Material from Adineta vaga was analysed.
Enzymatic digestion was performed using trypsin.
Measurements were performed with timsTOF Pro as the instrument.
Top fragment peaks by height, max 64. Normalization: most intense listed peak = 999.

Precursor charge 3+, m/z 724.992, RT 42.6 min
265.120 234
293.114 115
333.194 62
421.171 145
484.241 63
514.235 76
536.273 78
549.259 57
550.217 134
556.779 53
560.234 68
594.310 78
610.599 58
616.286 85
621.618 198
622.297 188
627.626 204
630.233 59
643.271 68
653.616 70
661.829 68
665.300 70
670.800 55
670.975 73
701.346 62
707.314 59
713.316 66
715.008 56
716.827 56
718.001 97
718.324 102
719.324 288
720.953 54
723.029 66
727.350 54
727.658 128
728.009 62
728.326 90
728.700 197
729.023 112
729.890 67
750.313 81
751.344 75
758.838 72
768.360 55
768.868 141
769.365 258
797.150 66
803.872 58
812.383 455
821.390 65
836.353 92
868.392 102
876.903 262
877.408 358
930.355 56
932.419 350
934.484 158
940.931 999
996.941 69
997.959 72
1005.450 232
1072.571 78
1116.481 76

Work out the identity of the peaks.
* 940.93 = y15²⁺
* 812.38 = y13²⁺
* 877.41 = y14²⁺+i
* 932.42 = y15-NH3²⁺
* 719.32 = p-NH3³⁺
* 876.90 = y14²⁺
* 769.37 = y12²⁺+i
* 265.12 = a2
* 1005.45 = y16²⁺
* 627.63 = y15³⁺
* 934.48 = y7
* 421.17 = b3
* 768.87 = y12²⁺
* 550.22 = b4
* 293.11 = b2
* 868.39 = y14-NH3²⁺
* 536.27 = y8²⁺
* 996.94 = y16-NH3²⁺
* 821.39 = y6
* 333.19 = y2
* 803.87 = y13-NH3²⁺
* 716.83 = y11-NH3²⁺

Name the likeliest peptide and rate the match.
YEQESSQSYHLNNPYWK
Match confidence: 99%